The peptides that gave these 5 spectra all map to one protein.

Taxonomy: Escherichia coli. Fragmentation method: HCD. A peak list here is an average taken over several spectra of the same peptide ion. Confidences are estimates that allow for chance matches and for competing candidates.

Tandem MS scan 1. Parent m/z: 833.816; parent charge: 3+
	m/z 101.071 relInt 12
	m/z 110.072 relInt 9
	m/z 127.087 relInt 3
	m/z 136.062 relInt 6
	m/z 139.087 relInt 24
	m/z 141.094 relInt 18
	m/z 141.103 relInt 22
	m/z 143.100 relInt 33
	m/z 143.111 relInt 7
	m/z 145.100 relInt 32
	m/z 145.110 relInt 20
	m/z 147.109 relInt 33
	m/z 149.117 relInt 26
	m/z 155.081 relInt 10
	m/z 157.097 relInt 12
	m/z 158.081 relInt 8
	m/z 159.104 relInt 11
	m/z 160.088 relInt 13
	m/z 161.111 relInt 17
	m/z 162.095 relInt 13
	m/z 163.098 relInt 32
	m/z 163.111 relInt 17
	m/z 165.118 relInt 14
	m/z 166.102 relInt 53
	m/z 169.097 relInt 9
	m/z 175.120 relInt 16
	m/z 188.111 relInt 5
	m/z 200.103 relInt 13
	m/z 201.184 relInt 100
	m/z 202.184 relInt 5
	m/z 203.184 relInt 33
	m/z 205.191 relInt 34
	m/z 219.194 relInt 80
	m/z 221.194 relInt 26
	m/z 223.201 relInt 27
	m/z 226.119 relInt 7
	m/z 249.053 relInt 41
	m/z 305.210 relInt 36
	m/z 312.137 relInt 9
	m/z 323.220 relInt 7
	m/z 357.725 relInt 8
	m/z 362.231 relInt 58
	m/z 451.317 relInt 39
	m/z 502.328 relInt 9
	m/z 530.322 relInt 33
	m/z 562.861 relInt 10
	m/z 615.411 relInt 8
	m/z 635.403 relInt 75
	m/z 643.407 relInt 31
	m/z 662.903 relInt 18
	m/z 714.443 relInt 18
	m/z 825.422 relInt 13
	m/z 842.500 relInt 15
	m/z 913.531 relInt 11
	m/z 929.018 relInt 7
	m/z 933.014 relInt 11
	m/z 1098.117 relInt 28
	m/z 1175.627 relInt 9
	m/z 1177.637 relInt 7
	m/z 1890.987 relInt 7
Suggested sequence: (itraq8)-GPAIAQAFDAEGK(itraq8)PSK(itraq8) (0.99)
Ions assigned:
	m/z 101.071 relInt 12 annotation immonium Q
	m/z 110.072 relInt 9 annotation ?
	m/z 127.087 relInt 3 annotation ?
	m/z 136.062 relInt 6 annotation ?
	m/z 139.087 relInt 24 annotation ?
	m/z 141.094 relInt 18 annotation ?
	m/z 141.103 relInt 22 annotation ?
	m/z 143.100 relInt 33 annotation ?
	m/z 143.111 relInt 7 annotation ?
	m/z 145.100 relInt 32 annotation ?
	m/z 145.110 relInt 20 annotation ?
	m/z 147.109 relInt 33 annotation ?
	m/z 149.117 relInt 26 annotation ?
	m/z 155.081 relInt 10 annotation ?
	m/z 157.097 relInt 12 annotation ?
	m/z 158.081 relInt 8 annotation ?
	m/z 159.104 relInt 11 annotation ?
	m/z 160.088 relInt 13 annotation ?
	m/z 161.111 relInt 17 annotation ?
	m/z 162.095 relInt 13 annotation ?
	m/z 163.098 relInt 32 annotation ?
	m/z 163.111 relInt 17 annotation ?
	m/z 165.118 relInt 14 annotation ?
	m/z 166.102 relInt 53 annotation ?
	m/z 169.097 relInt 9 annotation ?
	m/z 175.120 relInt 16 annotation ?
	m/z 188.111 relInt 5 annotation ?
	m/z 200.103 relInt 13 annotation ?
	m/z 201.184 relInt 100 annotation ?
	m/z 202.184 relInt 5 annotation ?
	m/z 203.184 relInt 33 annotation ?
	m/z 205.191 relInt 34 annotation ?
	m/z 219.194 relInt 80 annotation ?
	m/z 221.194 relInt 26 annotation ?
	m/z 223.201 relInt 27 annotation ?
	m/z 226.119 relInt 7 annotation ?
	m/z 249.053 relInt 41 annotation ?
	m/z 305.210 relInt 36 annotation cleaved tag
	m/z 312.137 relInt 9 annotation ?
	m/z 323.220 relInt 7 annotation ?
	m/z 357.725 relInt 8 annotation ?
	m/z 362.231 relInt 58 annotation b1
	m/z 451.317 relInt 39 annotation y1
	m/z 502.328 relInt 9 annotation a3
	m/z 530.322 relInt 33 annotation b3
	m/z 562.861 relInt 10 annotation y5^2
	m/z 615.411 relInt 8 annotation a4
	m/z 635.403 relInt 75 annotation y3
	m/z 643.407 relInt 31 annotation b4
	m/z 662.903 relInt 18 annotation y7^2
	m/z 714.443 relInt 18 annotation b5
	m/z 825.422 relInt 13 annotation ?
	m/z 842.500 relInt 15 annotation b6
	m/z 913.531 relInt 11 annotation b7
	m/z 929.018 relInt 7 annotation y12^2
	m/z 933.014 relInt 11 annotation b13^2
	m/z 1098.117 relInt 28 annotation ?
	m/z 1175.627 relInt 9 annotation b9
	m/z 1177.637 relInt 7 annotation ?
	m/z 1890.987 relInt 7 annotation ?

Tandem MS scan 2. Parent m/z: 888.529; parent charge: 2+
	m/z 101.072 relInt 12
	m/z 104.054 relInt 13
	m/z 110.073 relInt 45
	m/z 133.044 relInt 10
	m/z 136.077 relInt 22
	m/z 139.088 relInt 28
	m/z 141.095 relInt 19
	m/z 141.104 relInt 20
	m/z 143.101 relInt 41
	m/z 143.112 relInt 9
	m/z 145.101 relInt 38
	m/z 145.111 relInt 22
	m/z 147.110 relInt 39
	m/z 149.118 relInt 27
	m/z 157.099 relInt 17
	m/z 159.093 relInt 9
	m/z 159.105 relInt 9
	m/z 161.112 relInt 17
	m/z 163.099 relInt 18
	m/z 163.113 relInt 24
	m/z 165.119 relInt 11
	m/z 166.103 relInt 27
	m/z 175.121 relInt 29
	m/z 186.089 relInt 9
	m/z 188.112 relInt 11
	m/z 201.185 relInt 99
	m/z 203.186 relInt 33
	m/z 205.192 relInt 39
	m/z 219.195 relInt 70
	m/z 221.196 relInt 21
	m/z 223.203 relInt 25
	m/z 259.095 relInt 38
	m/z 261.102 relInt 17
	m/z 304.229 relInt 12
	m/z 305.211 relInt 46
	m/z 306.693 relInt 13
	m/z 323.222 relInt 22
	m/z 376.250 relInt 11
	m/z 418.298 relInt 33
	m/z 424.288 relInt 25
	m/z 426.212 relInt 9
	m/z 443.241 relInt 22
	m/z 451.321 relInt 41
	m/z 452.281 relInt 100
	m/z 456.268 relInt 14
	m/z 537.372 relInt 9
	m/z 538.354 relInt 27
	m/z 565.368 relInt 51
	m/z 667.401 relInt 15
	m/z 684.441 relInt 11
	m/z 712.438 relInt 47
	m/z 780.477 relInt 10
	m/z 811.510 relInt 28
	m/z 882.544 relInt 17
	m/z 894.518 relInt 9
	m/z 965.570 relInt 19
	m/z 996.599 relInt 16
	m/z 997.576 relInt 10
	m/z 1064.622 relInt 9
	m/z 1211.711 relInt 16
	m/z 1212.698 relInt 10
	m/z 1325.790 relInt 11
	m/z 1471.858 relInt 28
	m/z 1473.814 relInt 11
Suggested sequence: (itraq8)-FIFVANIESK(itraq8) (0.99)
Ions assigned:
	m/z 101.072 relInt 12 annotation ?
	m/z 104.054 relInt 13 annotation ?
	m/z 110.073 relInt 45 annotation ?
	m/z 133.044 relInt 10 annotation ?
	m/z 136.077 relInt 22 annotation ?
	m/z 139.088 relInt 28 annotation ?
	m/z 141.095 relInt 19 annotation ?
	m/z 141.104 relInt 20 annotation ?
	m/z 143.101 relInt 41 annotation ?
	m/z 143.112 relInt 9 annotation ?
	m/z 145.101 relInt 38 annotation ?
	m/z 145.111 relInt 22 annotation ?
	m/z 147.110 relInt 39 annotation ?
	m/z 149.118 relInt 27 annotation ?
	m/z 157.099 relInt 17 annotation ?
	m/z 159.093 relInt 9 annotation ?
	m/z 159.105 relInt 9 annotation ?
	m/z 161.112 relInt 17 annotation ?
	m/z 163.099 relInt 18 annotation ?
	m/z 163.113 relInt 24 annotation ?
	m/z 165.119 relInt 11 annotation ?
	m/z 166.103 relInt 27 annotation ?
	m/z 175.121 relInt 29 annotation ?
	m/z 186.089 relInt 9 annotation ?
	m/z 188.112 relInt 11 annotation ?
	m/z 201.185 relInt 99 annotation ?
	m/z 203.186 relInt 33 annotation ?
	m/z 205.192 relInt 39 annotation ?
	m/z 219.195 relInt 70 annotation ?
	m/z 221.196 relInt 21 annotation ?
	m/z 223.203 relInt 25 annotation ?
	m/z 259.095 relInt 38 annotation ?
	m/z 261.102 relInt 17 annotation ?
	m/z 304.229 relInt 12 annotation ?
	m/z 305.211 relInt 46 annotation cleaved tag
	m/z 306.693 relInt 13 annotation ?
	m/z 323.222 relInt 22 annotation ?
	m/z 376.250 relInt 11 annotation ?
	m/z 418.298 relInt 33 annotation ?
	m/z 424.288 relInt 25 annotation a1
	m/z 426.212 relInt 9 annotation ?
	m/z 443.241 relInt 22 annotation ?
	m/z 451.321 relInt 41 annotation y1
	m/z 452.281 relInt 100 annotation b1
	m/z 456.268 relInt 14 annotation ?
	m/z 537.372 relInt 9 annotation a2
	m/z 538.354 relInt 27 annotation y2
	m/z 565.368 relInt 51 annotation b2
	m/z 667.401 relInt 15 annotation y3
	m/z 684.441 relInt 11 annotation a3
	m/z 712.438 relInt 47 annotation b3
	m/z 780.477 relInt 10 annotation y4
	m/z 811.510 relInt 28 annotation b4
	m/z 882.544 relInt 17 annotation b5
	m/z 894.518 relInt 9 annotation y5
	m/z 965.570 relInt 19 annotation y6
	m/z 996.599 relInt 16 annotation b6
	m/z 997.576 relInt 10 annotation ?
	m/z 1064.622 relInt 9 annotation y7
	m/z 1211.711 relInt 16 annotation y8
	m/z 1212.698 relInt 10 annotation y8 iso1
	m/z 1325.790 relInt 11 annotation b9
	m/z 1471.858 relInt 28 annotation ?
	m/z 1473.814 relInt 11 annotation ?

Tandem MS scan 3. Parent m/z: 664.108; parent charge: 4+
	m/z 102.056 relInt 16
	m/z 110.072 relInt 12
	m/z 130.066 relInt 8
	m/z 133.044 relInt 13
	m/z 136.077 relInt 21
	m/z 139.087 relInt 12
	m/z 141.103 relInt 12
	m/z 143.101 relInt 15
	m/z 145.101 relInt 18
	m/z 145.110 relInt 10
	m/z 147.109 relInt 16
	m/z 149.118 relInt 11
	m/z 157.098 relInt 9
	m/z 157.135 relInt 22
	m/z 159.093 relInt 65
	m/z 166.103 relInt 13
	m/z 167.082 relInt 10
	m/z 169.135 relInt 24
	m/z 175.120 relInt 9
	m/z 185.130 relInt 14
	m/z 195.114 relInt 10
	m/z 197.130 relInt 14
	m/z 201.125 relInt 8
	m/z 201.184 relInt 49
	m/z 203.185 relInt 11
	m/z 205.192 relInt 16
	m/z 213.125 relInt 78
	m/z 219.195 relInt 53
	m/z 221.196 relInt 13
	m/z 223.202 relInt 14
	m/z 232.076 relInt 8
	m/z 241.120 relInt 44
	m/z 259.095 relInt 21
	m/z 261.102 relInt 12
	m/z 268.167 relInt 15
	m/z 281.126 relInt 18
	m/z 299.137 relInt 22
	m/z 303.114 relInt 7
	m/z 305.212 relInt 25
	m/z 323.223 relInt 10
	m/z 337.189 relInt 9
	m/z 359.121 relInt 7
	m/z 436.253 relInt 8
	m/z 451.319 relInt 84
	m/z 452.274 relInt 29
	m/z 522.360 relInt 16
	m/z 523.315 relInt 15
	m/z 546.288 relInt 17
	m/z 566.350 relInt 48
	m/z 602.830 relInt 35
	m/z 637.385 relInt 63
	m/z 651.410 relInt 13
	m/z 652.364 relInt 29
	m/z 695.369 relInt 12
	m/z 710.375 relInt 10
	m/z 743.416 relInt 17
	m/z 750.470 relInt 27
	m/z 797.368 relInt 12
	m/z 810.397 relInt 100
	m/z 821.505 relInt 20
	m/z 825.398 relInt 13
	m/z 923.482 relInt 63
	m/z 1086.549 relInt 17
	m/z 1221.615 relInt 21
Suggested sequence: (itraq8)-FAGDDLPSNPVAC(cam)ALAIADK(itraq8) (0.99)
Ions assigned:
	m/z 102.056 relInt 16 annotation ?
	m/z 110.072 relInt 12 annotation ?
	m/z 130.066 relInt 8 annotation ?
	m/z 133.044 relInt 13 annotation immonium C(cam)
	m/z 136.077 relInt 21 annotation ?
	m/z 139.087 relInt 12 annotation ?
	m/z 141.103 relInt 12 annotation ?
	m/z 143.101 relInt 15 annotation ?
	m/z 145.101 relInt 18 annotation ?
	m/z 145.110 relInt 10 annotation ?
	m/z 147.109 relInt 16 annotation ?
	m/z 149.118 relInt 11 annotation ?
	m/z 157.098 relInt 9 annotation ?
	m/z 157.135 relInt 22 annotation ?
	m/z 159.093 relInt 65 annotation ?
	m/z 166.103 relInt 13 annotation ?
	m/z 167.082 relInt 10 annotation ?
	m/z 169.135 relInt 24 annotation ?
	m/z 175.120 relInt 9 annotation ?
	m/z 185.130 relInt 14 annotation ?
	m/z 195.114 relInt 10 annotation ?
	m/z 197.130 relInt 14 annotation ?
	m/z 201.125 relInt 8 annotation ?
	m/z 201.184 relInt 49 annotation ?
	m/z 203.185 relInt 11 annotation ?
	m/z 205.192 relInt 16 annotation ?
	m/z 213.125 relInt 78 annotation ?
	m/z 219.195 relInt 53 annotation ?
	m/z 221.196 relInt 13 annotation ?
	m/z 223.202 relInt 14 annotation ?
	m/z 232.076 relInt 8 annotation ?
	m/z 241.120 relInt 44 annotation ?
	m/z 259.095 relInt 21 annotation ?
	m/z 261.102 relInt 12 annotation ?
	m/z 268.167 relInt 15 annotation internal PVA
	m/z 281.126 relInt 18 annotation internal PSN-18
	m/z 299.137 relInt 22 annotation internal PSN
	m/z 303.114 relInt 7 annotation internal AC(cam)A
	m/z 305.212 relInt 25 annotation cleaved tag
	m/z 323.223 relInt 10 annotation ?
	m/z 337.189 relInt 9 annotation ?
	m/z 359.121 relInt 7 annotation internal AGDD
	m/z 436.253 relInt 8 annotation ?
	m/z 451.319 relInt 84 annotation y1
	m/z 452.274 relInt 29 annotation ?
	m/z 522.360 relInt 16 annotation ?
	m/z 523.315 relInt 15 annotation b2
	m/z 546.288 relInt 17 annotation ?
	m/z 566.350 relInt 48 annotation y2
	m/z 602.830 relInt 35 annotation ?
	m/z 637.385 relInt 63 annotation y3
	m/z 651.410 relInt 13 annotation ?
	m/z 652.364 relInt 29 annotation ?
	m/z 695.369 relInt 12 annotation b4
	m/z 710.375 relInt 10 annotation ?
	m/z 743.416 relInt 17 annotation ?
	m/z 750.470 relInt 27 annotation y4
	m/z 797.368 relInt 12 annotation ?
	m/z 810.397 relInt 100 annotation b5
	m/z 821.505 relInt 20 annotation y5
	m/z 825.398 relInt 13 annotation ?
	m/z 923.482 relInt 63 annotation b6
	m/z 1086.549 relInt 17 annotation ?
	m/z 1221.615 relInt 21 annotation b9

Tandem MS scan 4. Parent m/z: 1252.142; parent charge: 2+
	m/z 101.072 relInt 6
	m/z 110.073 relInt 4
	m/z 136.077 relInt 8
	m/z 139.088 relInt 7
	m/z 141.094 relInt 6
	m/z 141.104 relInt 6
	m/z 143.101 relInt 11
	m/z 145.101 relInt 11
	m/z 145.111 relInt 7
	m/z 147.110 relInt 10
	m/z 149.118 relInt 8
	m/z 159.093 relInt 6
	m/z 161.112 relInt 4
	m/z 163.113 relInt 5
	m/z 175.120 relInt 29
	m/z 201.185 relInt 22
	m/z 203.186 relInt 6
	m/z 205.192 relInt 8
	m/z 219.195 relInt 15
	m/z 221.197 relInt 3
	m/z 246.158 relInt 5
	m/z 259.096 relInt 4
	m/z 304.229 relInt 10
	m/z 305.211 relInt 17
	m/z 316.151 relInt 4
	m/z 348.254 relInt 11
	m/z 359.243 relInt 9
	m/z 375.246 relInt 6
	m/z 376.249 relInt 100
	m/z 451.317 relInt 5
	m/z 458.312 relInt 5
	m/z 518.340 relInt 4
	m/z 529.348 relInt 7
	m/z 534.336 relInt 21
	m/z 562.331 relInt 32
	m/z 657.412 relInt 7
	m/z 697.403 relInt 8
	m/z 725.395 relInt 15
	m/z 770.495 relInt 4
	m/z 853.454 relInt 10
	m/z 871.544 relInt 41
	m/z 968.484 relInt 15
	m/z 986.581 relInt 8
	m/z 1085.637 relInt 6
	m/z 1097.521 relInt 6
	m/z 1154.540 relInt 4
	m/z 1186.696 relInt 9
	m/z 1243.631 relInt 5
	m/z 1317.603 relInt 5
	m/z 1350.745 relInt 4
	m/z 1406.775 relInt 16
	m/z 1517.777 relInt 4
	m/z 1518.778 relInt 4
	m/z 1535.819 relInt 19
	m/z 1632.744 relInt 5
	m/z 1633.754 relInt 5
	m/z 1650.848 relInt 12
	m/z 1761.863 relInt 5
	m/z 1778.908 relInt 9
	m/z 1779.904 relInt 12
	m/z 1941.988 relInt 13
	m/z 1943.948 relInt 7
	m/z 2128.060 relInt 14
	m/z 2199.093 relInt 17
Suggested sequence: (itraq8)-AWYQDEGYTVDTIQAVLAR (0.99)
Ions assigned:
	m/z 101.072 relInt 6 annotation immonium Q
	m/z 110.073 relInt 4 annotation ?
	m/z 136.077 relInt 8 annotation immonium Y
	m/z 139.088 relInt 7 annotation ?
	m/z 141.094 relInt 6 annotation ?
	m/z 141.104 relInt 6 annotation ?
	m/z 143.101 relInt 11 annotation ?
	m/z 145.101 relInt 11 annotation ?
	m/z 145.111 relInt 7 annotation ?
	m/z 147.110 relInt 10 annotation ?
	m/z 149.118 relInt 8 annotation ?
	m/z 159.093 relInt 6 annotation immonium W
	m/z 161.112 relInt 4 annotation ?
	m/z 163.113 relInt 5 annotation ?
	m/z 175.120 relInt 29 annotation y1
	m/z 201.185 relInt 22 annotation ?
	m/z 203.186 relInt 6 annotation ?
	m/z 205.192 relInt 8 annotation ?
	m/z 219.195 relInt 15 annotation ?
	m/z 221.197 relInt 3 annotation ?
	m/z 246.158 relInt 5 annotation y2
	m/z 259.096 relInt 4 annotation ?
	m/z 304.229 relInt 10 annotation ?
	m/z 305.211 relInt 17 annotation cleaved tag
	m/z 316.151 relInt 4 annotation internal TVD
	m/z 348.254 relInt 11 annotation a1
	m/z 359.243 relInt 9 annotation y3
	m/z 375.246 relInt 6 annotation ?
	m/z 376.249 relInt 100 annotation b1
	m/z 451.317 relInt 5 annotation ?
	m/z 458.312 relInt 5 annotation y4
	m/z 518.340 relInt 4 annotation ?
	m/z 529.348 relInt 7 annotation y5
	m/z 534.336 relInt 21 annotation a2
	m/z 562.331 relInt 32 annotation b2
	m/z 657.412 relInt 7 annotation y6
	m/z 697.403 relInt 8 annotation a3
	m/z 725.395 relInt 15 annotation b3
	m/z 770.495 relInt 4 annotation y7
	m/z 853.454 relInt 10 annotation b4
	m/z 871.544 relInt 41 annotation y8
	m/z 968.484 relInt 15 annotation b5
	m/z 986.581 relInt 8 annotation y9
	m/z 1085.637 relInt 6 annotation y10
	m/z 1097.521 relInt 6 annotation b6
	m/z 1154.540 relInt 4 annotation b7
	m/z 1186.696 relInt 9 annotation y11
	m/z 1243.631 relInt 5 annotation prec-17^2
	m/z 1317.603 relInt 5 annotation b8
	m/z 1350.745 relInt 4 annotation ?
	m/z 1406.775 relInt 16 annotation y13
	m/z 1517.777 relInt 4 annotation ?
	m/z 1518.778 relInt 4 annotation y14-17
	m/z 1535.819 relInt 19 annotation y14
	m/z 1632.744 relInt 5 annotation b11
	m/z 1633.754 relInt 5 annotation b11 iso1
	m/z 1650.848 relInt 12 annotation y15
	m/z 1761.863 relInt 5 annotation y16-17
	m/z 1778.908 relInt 9 annotation y16
	m/z 1779.904 relInt 12 annotation y16 iso1
	m/z 1941.988 relInt 13 annotation y17
	m/z 1943.948 relInt 7 annotation ?
	m/z 2128.060 relInt 14 annotation y18
	m/z 2199.093 relInt 17 annotation ?

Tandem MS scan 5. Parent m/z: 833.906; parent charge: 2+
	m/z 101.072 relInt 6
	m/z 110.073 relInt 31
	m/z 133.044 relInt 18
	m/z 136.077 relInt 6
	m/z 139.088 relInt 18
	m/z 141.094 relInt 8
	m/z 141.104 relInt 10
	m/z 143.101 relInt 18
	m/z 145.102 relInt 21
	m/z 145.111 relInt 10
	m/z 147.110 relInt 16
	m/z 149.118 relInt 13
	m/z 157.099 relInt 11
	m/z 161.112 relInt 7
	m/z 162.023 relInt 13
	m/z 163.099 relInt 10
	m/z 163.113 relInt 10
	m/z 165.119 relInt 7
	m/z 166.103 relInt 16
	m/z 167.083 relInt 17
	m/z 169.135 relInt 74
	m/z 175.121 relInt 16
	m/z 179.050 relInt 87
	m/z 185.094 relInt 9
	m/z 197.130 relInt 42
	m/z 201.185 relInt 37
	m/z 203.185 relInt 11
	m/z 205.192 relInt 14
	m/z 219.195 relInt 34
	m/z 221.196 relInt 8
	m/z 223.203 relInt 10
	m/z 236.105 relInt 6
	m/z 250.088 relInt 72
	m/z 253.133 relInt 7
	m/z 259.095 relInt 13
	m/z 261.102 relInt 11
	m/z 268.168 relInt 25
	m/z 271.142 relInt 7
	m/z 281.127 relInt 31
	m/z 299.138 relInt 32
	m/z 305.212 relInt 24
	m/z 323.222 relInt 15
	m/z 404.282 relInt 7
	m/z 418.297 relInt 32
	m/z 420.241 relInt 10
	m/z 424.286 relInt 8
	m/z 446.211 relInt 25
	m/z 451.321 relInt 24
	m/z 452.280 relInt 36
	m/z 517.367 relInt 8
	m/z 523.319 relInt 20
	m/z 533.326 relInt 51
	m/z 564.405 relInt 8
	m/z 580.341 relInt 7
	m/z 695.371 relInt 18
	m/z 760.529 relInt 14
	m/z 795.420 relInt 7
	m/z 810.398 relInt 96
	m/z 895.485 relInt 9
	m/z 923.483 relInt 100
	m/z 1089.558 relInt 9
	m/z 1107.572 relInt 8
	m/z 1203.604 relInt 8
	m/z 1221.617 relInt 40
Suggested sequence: (itraq8)-FAGDDLPSNPVAC(cam) (0.99)
Ions assigned:
	m/z 101.072 relInt 6 annotation ?
	m/z 110.073 relInt 31 annotation ?
	m/z 133.044 relInt 18 annotation immonium C(cam)
	m/z 136.077 relInt 6 annotation ?
	m/z 139.088 relInt 18 annotation ?
	m/z 141.094 relInt 8 annotation ?
	m/z 141.104 relInt 10 annotation ?
	m/z 143.101 relInt 18 annotation ?
	m/z 145.102 relInt 21 annotation ?
	m/z 145.111 relInt 10 annotation ?
	m/z 147.110 relInt 16 annotation ?
	m/z 149.118 relInt 13 annotation ?
	m/z 157.099 relInt 11 annotation ?
	m/z 161.112 relInt 7 annotation ?
	m/z 162.023 relInt 13 annotation ?
	m/z 163.099 relInt 10 annotation ?
	m/z 163.113 relInt 10 annotation ?
	m/z 165.119 relInt 7 annotation ?
	m/z 166.103 relInt 16 annotation ?
	m/z 167.083 relInt 17 annotation ?
	m/z 169.135 relInt 74 annotation ?
	m/z 175.121 relInt 16 annotation ?
	m/z 179.050 relInt 87 annotation y1
	m/z 185.094 relInt 9 annotation ?
	m/z 197.130 relInt 42 annotation ?
	m/z 201.185 relInt 37 annotation ?
	m/z 203.185 relInt 11 annotation ?
	m/z 205.192 relInt 14 annotation ?
	m/z 219.195 relInt 34 annotation ?
	m/z 221.196 relInt 8 annotation ?
	m/z 223.203 relInt 10 annotation ?
	m/z 236.105 relInt 6 annotation ?
	m/z 250.088 relInt 72 annotation y2
	m/z 253.133 relInt 7 annotation ?
	m/z 259.095 relInt 13 annotation ?
	m/z 261.102 relInt 11 annotation ?
	m/z 268.168 relInt 25 annotation internal PVA
	m/z 271.142 relInt 7 annotation ?
	m/z 281.127 relInt 31 annotation internal PSN-18
	m/z 299.138 relInt 32 annotation internal PSN
	m/z 305.212 relInt 24 annotation cleaved tag
	m/z 323.222 relInt 15 annotation ?
	m/z 404.282 relInt 7 annotation ?
	m/z 418.297 relInt 32 annotation ?
	m/z 420.241 relInt 10 annotation ?
	m/z 424.286 relInt 8 annotation a1
	m/z 446.211 relInt 25 annotation y4
	m/z 451.321 relInt 24 annotation ?
	m/z 452.280 relInt 36 annotation b1
	m/z 517.367 relInt 8 annotation ?
	m/z 523.319 relInt 20 annotation b2
	m/z 533.326 relInt 51 annotation ?
	m/z 564.405 relInt 8 annotation ?
	m/z 580.341 relInt 7 annotation b3
	m/z 695.371 relInt 18 annotation b4
	m/z 760.529 relInt 14 annotation ?
	m/z 795.420 relInt 7 annotation ?
	m/z 810.398 relInt 96 annotation b5
	m/z 895.485 relInt 9 annotation a6
	m/z 923.483 relInt 100 annotation b6
	m/z 1089.558 relInt 9 annotation b8-18
	m/z 1107.572 relInt 8 annotation b8
	m/z 1203.604 relInt 8 annotation b9-18
	m/z 1221.617 relInt 40 annotation b9

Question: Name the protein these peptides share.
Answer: Glycine--tRNA ligase beta subunit (glyS, P00961).

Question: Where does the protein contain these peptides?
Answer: GPAIAQAFDAEGKPSK (74-89), FIFVANIESK (301-310), FAGDDLPSNPVAC (438-450), FAGDDLPSNPVACALAIADK (438-457), AWYQDEGYTVDTIQAVLAR (534-552).

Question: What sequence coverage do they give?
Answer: 65/689 residues (9%).